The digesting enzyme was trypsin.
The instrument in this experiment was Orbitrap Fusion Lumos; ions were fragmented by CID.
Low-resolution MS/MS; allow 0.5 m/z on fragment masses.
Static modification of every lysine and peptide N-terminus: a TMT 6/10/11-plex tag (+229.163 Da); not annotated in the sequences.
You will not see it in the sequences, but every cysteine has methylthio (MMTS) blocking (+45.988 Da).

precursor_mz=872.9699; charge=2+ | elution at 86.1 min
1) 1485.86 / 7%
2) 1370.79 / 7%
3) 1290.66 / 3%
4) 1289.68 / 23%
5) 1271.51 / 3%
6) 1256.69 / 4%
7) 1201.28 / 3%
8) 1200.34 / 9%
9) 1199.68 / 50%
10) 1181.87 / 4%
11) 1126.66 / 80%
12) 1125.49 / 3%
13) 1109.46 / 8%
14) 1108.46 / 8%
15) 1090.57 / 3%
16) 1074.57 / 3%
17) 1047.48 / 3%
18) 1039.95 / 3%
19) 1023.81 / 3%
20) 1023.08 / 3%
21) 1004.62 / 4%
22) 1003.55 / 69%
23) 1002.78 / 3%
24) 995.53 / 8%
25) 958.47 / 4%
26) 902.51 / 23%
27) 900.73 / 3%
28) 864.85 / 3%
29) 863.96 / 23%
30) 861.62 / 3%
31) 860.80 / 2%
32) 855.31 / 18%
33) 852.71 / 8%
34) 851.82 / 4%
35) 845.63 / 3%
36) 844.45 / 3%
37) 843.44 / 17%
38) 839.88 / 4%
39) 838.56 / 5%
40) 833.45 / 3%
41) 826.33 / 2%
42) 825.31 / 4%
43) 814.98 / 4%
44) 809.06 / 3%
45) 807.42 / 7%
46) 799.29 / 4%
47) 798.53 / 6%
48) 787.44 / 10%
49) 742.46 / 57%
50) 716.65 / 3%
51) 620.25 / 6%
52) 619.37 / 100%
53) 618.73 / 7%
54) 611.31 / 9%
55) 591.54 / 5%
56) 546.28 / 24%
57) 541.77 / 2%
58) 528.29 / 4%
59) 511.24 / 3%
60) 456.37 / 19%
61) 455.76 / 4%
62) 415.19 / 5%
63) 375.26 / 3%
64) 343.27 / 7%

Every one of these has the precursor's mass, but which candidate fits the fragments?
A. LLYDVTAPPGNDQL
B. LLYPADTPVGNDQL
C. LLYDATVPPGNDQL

B
Matched fragment ions of the b and y series: 12 for A, 18 for B and 12 for C.

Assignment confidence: 0.99
Interpreted peaks: 343.27 b1; 375.26 y3; 456.37 b2; 528.29 y5-H2O; 546.28 y5; 591.54 a3; 619.37 b3; 620.25 b3 M+1; 742.46 y7; 787.44 b5; 843.44 y8; 844.45 y8 M+1; 863.96 precursor-H2O^2; 902.51 b6; 958.47 y9; 1003.55 b7; 1004.62 b7 M+1; 1108.46 y11-H2O; 1109.46 y11-NH3; 1126.66 y11; 1199.68 b9; 1256.69 b10; 1289.68 y12; 1290.66 y12 M+1; 1370.79 b11; 1485.86 b12